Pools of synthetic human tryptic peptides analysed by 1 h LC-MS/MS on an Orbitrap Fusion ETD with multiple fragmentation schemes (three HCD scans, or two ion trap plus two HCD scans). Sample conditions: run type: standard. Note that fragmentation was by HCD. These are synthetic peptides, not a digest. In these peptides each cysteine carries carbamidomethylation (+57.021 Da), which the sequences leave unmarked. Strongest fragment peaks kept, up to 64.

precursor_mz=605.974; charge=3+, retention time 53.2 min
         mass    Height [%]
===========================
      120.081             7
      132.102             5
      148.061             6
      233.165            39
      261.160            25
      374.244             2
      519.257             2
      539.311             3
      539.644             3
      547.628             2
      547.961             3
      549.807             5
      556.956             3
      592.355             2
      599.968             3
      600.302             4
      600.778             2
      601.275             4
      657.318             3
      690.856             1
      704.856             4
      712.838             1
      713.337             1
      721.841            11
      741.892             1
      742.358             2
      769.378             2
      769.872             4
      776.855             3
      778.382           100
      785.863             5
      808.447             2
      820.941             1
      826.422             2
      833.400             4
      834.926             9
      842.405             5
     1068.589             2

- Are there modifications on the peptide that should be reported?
  No.

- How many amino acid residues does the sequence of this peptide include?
  Residues: 15.

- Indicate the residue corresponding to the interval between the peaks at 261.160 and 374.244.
  Subtraction gives 113.084, which matches the residue mass of leucine or isoleucine (L/I) (113.084).

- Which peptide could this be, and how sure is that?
  - FIIELAHMIKDNGWE (confidence 0.99)

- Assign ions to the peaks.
  148.061 y1 | 600.778 y10^2 | 657.318 y11^2 | 721.841 y12^2 | 778.382 y13^2 | 519.257 y13^3 | 556.956 y14^3 | 261.160 b2 | 374.244 b3 | 1068.589 b9 | 741.892 b13^2 | 834.926 b14^2 | 712.838 y12-H2O^2 | 769.378 y13-H2O^2 | 769.872 y13-NH3^2 | 826.422 b14-NH3^2 | 233.165 a2 | 599.968 p-H2O^3 | 600.302 p-NH3^3 | 120.081 imm. F | 713.337 y12-H2O^2 iso1